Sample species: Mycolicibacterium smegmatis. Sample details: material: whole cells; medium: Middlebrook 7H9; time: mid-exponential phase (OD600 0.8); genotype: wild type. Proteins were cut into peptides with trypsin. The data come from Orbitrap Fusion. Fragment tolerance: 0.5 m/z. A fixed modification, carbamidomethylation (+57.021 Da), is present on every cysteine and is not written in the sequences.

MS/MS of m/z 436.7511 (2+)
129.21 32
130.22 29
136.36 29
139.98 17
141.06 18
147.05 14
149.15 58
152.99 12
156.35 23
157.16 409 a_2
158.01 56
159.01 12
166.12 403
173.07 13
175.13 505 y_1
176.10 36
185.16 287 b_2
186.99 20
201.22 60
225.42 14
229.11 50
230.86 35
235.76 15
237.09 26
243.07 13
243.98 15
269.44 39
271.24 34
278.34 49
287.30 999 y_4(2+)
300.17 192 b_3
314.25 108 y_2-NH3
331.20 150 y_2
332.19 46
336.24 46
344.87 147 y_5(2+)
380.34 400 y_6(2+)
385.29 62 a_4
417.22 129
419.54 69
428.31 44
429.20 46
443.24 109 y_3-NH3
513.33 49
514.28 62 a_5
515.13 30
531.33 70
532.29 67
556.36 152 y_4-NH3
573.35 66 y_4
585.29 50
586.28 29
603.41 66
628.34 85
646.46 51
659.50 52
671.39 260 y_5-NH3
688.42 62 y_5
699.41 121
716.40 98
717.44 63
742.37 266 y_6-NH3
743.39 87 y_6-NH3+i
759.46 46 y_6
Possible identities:
1. LADLERR 0.45
2. IADLERR 0.45
The sequence fits with Ile and with Leu.